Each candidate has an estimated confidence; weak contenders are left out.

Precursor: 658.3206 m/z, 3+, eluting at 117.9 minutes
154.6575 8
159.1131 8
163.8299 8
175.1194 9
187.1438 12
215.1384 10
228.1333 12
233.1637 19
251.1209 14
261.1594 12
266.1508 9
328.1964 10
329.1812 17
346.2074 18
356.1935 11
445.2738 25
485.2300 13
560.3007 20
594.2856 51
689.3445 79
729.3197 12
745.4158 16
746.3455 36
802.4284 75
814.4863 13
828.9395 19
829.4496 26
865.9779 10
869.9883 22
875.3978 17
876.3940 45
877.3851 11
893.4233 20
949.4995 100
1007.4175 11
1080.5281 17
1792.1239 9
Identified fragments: 228.13 = internal-NI | 233.16 = internal-FL-CO | 261.16 = internal-FL | 328.20 = a3 | 329.18 = y3-NH3 | 346.21 = y3 | 356.19 = b3 | 445.27 = y4 | 485.23 = b4 | 560.30 = y5 | 689.34 = y6 | 729.32 = b6-NH3 | 746.35 = b6 | 802.43 = y7 | 875.40 = b7-H2O | 876.39 = b7-NH3 | 893.42 = b7 | 949.50 = y8 | 1007.42 = b8-NH3 | 1080.53 = y9
Proposed peptides:
- QNIEFNFMFLEDVQAK 99%
Mods: none | Formula: C90H133N21O27S | Theoretical neutral mass: 1971.9400 Da | Error: -0.0 ppm | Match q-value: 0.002 | Measured neutral mass: 1971.940 Da | Stretches of unproven order: Q1-I3, F5-N6, Q14-K16

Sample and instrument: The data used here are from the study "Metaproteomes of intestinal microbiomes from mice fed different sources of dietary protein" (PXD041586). Sample conditions: strain: C57BL/6J; material: feces; treatment: 20% casein protein diet. For digestion, trypsin was used. Note that the data were acquired on Q Exactive HF with HCD fragmentation.